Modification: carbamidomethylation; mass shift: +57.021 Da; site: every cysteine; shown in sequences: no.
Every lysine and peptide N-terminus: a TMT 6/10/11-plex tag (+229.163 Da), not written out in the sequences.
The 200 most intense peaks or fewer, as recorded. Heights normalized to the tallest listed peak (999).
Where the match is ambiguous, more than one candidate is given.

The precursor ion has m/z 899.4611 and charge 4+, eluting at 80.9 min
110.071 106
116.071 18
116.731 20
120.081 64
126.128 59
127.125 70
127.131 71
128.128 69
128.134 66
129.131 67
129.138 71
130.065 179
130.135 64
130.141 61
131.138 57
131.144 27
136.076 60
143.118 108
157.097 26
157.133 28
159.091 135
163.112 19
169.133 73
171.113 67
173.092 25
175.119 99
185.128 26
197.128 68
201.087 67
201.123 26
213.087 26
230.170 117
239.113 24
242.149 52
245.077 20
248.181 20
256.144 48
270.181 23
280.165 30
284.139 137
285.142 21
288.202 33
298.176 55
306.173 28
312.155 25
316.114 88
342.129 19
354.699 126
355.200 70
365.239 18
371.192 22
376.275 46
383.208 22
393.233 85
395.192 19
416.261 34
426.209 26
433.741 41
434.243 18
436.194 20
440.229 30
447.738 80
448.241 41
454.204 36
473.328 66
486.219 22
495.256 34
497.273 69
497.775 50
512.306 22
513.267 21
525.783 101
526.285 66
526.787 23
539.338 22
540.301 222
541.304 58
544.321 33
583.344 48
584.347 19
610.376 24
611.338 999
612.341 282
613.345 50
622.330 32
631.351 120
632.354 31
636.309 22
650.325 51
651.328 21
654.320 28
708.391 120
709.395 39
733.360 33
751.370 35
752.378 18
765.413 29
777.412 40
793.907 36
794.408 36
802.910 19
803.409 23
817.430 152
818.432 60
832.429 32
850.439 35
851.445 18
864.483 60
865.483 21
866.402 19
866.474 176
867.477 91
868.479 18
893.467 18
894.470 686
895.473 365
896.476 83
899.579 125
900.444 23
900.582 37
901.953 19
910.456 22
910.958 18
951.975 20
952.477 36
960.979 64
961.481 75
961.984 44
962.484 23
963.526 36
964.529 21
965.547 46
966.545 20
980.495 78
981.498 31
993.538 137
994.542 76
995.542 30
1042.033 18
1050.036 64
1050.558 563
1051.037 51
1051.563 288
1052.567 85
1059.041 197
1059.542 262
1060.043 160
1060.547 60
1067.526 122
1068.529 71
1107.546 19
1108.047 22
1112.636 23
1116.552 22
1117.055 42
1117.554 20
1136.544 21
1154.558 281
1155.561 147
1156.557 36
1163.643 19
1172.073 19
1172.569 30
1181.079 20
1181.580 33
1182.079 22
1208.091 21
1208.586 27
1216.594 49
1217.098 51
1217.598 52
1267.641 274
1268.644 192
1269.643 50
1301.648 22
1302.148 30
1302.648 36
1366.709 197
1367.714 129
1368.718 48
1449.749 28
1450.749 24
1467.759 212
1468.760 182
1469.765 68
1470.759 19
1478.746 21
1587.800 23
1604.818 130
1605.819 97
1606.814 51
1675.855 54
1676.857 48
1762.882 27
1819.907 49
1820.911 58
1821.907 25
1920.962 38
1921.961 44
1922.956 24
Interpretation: YFAPWVGIAEDPVTGSAHTVLSSYWSQQLR (confidence 0.99)
Mods: only the fixed ones | Molecular formula: C164[13C]4H245N40[15N]O47 | Calculated mass: 3593.8146 Da | Mass error: +0.2 ppm | Cleavages seen: 28 of 29 | Precursor neutral mass: 3593.815 Da
Fragment ions: 110.071 = imm H; 120.081 = imm F; 126.128 = reporter ion; 127.125 = reporter ion; 127.131 = reporter ion; 128.128 = reporter ion; 128.134 = reporter ion; 129.131 = reporter ion; 129.138 = reporter ion; 130.135 = reporter ion; 130.141 = reporter ion; 131.138 = reporter ion; 131.144 = reporter ion; 136.076 = imm Y; 143.118 = int(GI-CO); 157.097 = int(VG); 157.133 = int(IA-CO); 159.091 = imm W; 169.133 = int(PV-CO); 171.113 = int(GI); 173.092 = int(AE-CO); 175.119 = y1+; 185.128 = int(IA); 197.128 = int(PV); 201.087 = int(AE); 201.123 = int(VT); 213.087 = int(DP); 230.170 = tag ion; 239.113 = int(HT); 242.149 = int(QL); 245.077 = int(ED); 256.144 = int(PW-CO); 270.181 = int(VGI); 280.165 = int(PVT-H2O); 284.139 = int(PW); 285.142 = int(PW) 13C; 288.202 = y2+; 298.176 = int(PVT); 312.155 = int(DPV); 316.114 = int(AED); 342.129 = int(EDP); 355.200 = int(PVTG); 365.239 = a1+; 371.192 = int(GIAE); 383.208 = int(PWV); 393.233 = b1+; 416.261 = y3+; 440.229 = int(PWVG); 512.306 = a2+; 513.267 = int(PVTGSA); 540.301 = b2+; 541.304 = b2+ 13C; 544.321 = y4+; 583.344 = a3+; 584.347 = a3+ 13C; 611.338 = b3+; 612.341 = b3+ 13C; 613.345 = b3+ 13C2; 631.351 = y5+; 632.354 = y5+ 13C; 708.391 = b4+; 709.395 = b4+ 13C; 793.907 = y13-H2O++; 794.408 = y13-H2O++ 13C; 802.910 = y13++; 803.409 = y13++ 13C; 817.430 = y6+; 818.432 = y6+ 13C; 866.474 = a5+; 867.477 = a5+ 13C; 868.479 = a5+ 13C2; 894.470 = b5+; 895.473 = b5+ 13C; 896.476 = b5+ 13C2; 910.456 = y16++; 910.958 = y16++ 13C; 951.975 = y17-H2O++; 952.477 = y17-H2O++ 13C; 960.979 = y17++; 961.481 = y17++ 13C; 961.984 = y17++ 13C2; 962.484 = y17++ 13C3; 965.547 = a6+; 966.545 = a6+ 13C; 980.495 = y7+; 981.498 = y7+ 13C; 993.538 = b6+; 994.542 = b6+ 13C; 995.542 = b6+ 13C2; 1050.036 = y19-H2O++; 1050.558 = b7+; 1051.563 = b7+ 13C; 1052.567 = b7+ 13C2; 1059.041 = y19++; 1059.542 = y19++ 13C; 1060.043 = y19++ 13C2; 1060.547 = y19++ 13C3; 1067.526 = y8+; 1068.529 = y8+ 13C; 1107.546 = y20-H2O++; 1108.047 = y20-H2O++ 13C; 1116.552 = y20++; 1117.055 = y20++ 13C; 1117.554 = y20++ 13C2; 1136.544 = y9-H2O+; 1154.558 = y9+; 1155.561 = y9+ 13C; 1156.557 = y9+ 13C2; 1163.643 = b8+; 1172.073 = y21-H2O++; 1172.569 = y21-NH3++; 1181.079 = y21++; 1181.580 = y21++ 13C; 1182.079 = y21++ 13C2; 1208.091 = y22-NH3++; 1208.586 = y22-NH3++ 13C; 1216.594 = y22++; 1217.098 = y22++ 13C; 1217.598 = y22++ 13C2; 1267.641 = y10+; 1268.644 = y10+ 13C; 1269.643 = y10+ 13C2; 1301.648 = y24++; 1302.148 = y24++ 13C; 1302.648 = y24++ 13C2; 1366.709 = y11+; 1367.714 = y11+ 13C; 1368.718 = y11+ 13C2; 1449.749 = y12-H2O+; 1450.749 = a11+; 1467.759 = y12+; 1468.760 = y12+ 13C; 1469.765 = y12+ 13C2; 1470.759 = y12+ 13C3; 1478.746 = b11+; 1587.800 = y13-NH3+; 1604.818 = y13+; 1605.819 = y13+ 13C; 1606.814 = y13+ 13C2; 1675.855 = y14+; 1676.857 = y14+ 13C; 1762.882 = y15+; 1819.907 = y16+; 1820.911 = y16+ 13C; 1821.907 = y16+ 13C2; 1920.962 = y17+; 1921.961 = y17+ 13C; 1922.956 = y17+ 13C2

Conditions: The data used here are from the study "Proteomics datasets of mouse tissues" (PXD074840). The sample was taken from Mus musculus. Experimental condition: strain: C57BL/6N; sex: male and female mixed in TMT set. Cleavage enzyme: trypsin. Instrument: Orbitrap Exploris 240 (fragmentation by HCD).